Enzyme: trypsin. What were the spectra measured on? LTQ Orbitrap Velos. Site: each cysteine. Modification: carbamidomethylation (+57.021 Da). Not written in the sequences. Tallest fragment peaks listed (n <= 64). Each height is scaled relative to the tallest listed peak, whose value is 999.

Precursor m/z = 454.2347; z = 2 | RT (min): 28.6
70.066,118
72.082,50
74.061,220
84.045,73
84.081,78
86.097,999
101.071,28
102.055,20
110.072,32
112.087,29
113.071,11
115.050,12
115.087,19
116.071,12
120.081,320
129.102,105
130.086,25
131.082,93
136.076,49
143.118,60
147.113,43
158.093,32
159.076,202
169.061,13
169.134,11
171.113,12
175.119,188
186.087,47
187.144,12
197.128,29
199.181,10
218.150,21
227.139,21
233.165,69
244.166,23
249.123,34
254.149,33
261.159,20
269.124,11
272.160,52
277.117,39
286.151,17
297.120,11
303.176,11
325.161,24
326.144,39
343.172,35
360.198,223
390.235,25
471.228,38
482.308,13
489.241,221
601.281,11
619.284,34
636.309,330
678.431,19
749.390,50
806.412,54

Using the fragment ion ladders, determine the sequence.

Precursor m/z = 454.2347, charge = 2+, neutral mass = 906.455 Da.

y fragments, read from the C-terminus, starting with one water and one proton (19.018):
y1 175.119: +156.101 = R
y2 303.176: +128.057 = Q
y3 360.198: +57.022 = G
y4 489.241: +129.043 = E
y5 636.309: +147.068 = F
y6 749.390: +113.081 = L/I
y7 806.412: +57.022 = G
What remains between the final y ion and the whole peptide (MH+)? 101.05 = T

Beginning at a proton (1.007), read the b ions from the N-terminus:
b2 159.076: +158.069 = maybe A + S, or G + T; order not shown
b3 272.160: +113.084 = L/I

Match: TGLFEGQR, calculated mass 906.456 Da. Caveat: nothing in these steps tells L from I.

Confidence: 99%
Peak annotations:
- a_1+, 74.061
- imm(E-H2O), 84.045
- imm(L/I), 86.097
- imm(Q), 101.071
- imm(E), 102.055
- imm(R-NH3), 112.087
- imm(F), 120.081
- a_2+, 131.082
- int. GL-CO, 143.118
- y_1-NH3+, 158.093
- b_2+, 159.076
- int. GL, 171.113
- y_1+, 175.119
- int. GQ, 186.087
- int. LF-CO, 233.165
- a_3+, 244.166
- int. FE-CO, 249.123
- b_3-H2O+, 254.149
- int. LF, 261.159
- b_3+, 272.160
- int. FE, 277.117
- y_2-NH3+, 286.151
- y_2+, 303.176
- y_3-NH3+, 343.172
- y_3+, 360.198
- y_4-H2O+, 471.228
- y_4+, 489.241
- y_5-NH3+, 619.284
- y_5+, 636.309
- y_6+, 749.390
- y_7+, 806.412